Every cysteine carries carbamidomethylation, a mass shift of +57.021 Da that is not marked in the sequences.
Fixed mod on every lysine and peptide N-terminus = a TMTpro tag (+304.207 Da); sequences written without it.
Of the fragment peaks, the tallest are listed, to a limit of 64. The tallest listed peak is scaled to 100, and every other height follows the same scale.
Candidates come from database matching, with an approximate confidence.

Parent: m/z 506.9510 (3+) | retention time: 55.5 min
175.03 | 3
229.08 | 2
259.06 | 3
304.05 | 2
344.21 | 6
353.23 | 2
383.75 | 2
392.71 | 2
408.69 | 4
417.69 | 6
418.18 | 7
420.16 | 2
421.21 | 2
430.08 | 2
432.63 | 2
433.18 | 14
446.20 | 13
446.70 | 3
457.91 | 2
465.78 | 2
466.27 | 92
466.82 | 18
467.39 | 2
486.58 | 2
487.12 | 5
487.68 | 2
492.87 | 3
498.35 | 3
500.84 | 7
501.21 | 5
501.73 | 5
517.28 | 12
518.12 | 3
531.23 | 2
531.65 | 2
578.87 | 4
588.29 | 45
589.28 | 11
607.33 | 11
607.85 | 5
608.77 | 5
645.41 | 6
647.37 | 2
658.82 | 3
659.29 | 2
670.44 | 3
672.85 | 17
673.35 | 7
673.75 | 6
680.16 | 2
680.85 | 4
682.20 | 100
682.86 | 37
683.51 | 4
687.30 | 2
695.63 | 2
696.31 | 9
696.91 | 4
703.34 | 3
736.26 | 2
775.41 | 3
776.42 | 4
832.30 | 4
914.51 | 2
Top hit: LLREDAPGGMR
Confidence: very high
Elemental formula: C58[13C]7H112N18[15N]2O19S
Precursor error: +0.2 ppm
Matched intensity: 40%
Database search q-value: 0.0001
Source protein: O-methyltransferase (KY5_6672c, A0A291QIR9)
Residues: 91-101
Taxon: Streptomyces formicae
Order not fixed by the main ion series: L2-R3, P7-G8
Fragment annotation: 466.27 b5 2+, 588.29 y6, 672.85 b10 2+, 517.28 y5, 607.33 b9 2+, 589.28 y6 isotope, 418.18 b1, 832.30 y8, 578.87 b8 2+, 518.12 y5 isotope, 703.34 y7, 259.06 y5 2+, 175.03 y1, 670.44 b3-NH3

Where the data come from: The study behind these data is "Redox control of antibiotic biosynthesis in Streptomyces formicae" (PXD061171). Biological source: Streptomyces formicae. Digestion enzyme: trypsin. Instrument = Orbitrap Eclipse; fragmentation = CID. The fragment scans are low resolution (about ±0.5 m/z).